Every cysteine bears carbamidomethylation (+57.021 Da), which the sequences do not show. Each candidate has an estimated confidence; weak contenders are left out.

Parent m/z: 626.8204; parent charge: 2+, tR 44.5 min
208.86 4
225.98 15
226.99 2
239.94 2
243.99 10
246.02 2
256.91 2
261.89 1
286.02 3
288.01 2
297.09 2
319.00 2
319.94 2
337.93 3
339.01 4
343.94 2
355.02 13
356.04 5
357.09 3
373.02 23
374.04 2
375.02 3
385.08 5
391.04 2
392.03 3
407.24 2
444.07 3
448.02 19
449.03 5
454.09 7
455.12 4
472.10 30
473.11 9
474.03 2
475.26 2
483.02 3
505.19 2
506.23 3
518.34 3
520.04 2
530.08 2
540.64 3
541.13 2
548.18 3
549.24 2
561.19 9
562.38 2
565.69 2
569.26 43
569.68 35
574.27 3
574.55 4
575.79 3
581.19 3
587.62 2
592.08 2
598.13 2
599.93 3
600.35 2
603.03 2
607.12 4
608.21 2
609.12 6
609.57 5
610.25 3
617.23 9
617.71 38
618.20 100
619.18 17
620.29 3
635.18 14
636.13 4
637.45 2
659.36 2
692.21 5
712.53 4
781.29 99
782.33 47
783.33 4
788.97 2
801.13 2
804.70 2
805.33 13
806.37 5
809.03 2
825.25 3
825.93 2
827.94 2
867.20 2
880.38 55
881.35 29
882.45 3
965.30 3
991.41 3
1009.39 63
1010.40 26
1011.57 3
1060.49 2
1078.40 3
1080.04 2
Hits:
- DKEVYGICLR	0.99
Molecular formula: C54H89N15O17S | Calculated mass: 1251.6282 Da | Share of listed intensity explained: 78%
Assigned peaks: y5 (618.20) | y6 (781.29) | y8 (1009.39) | y7 (880.38) | y6 isotope (782.33) | y9^2+ (569.26) | prec-H2O^2+ (617.71) | b4 (472.10) | y7 isotope (881.35) | y8 isotope (1010.40) | b3 (373.02) | y3 (448.02) | y5 isotope (619.18) | b2-H2O (225.98) | b5 (635.18) | b3-H2O (355.02) | b7 (805.33) | b2 (243.99) | y4 (561.19) | b5-H2O (617.23) | b4 isotope (473.11) | b4-H2O (454.09) | b6 (692.21) | y3 isotope (449.03) | b7 isotope (806.37) | b5 isotope (636.13) | a4 (444.07) | b8 (965.30) | y8-H2O (991.41) | b9 (1078.40) | y4 isotope (562.38) | b3 isotope (374.04)

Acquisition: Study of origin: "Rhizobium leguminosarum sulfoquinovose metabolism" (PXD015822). organism=Rhizobium cf. leguminosarum. The sample: material: whole cell lysate; treatment: sulfoquinovose. Proteins were subjected to digestion with trypsin. The mass spectrometer used was LTQ Orbitrap Elite, with CID as the fragmentation method. Fragment m/z values are accurate only to about 0.5.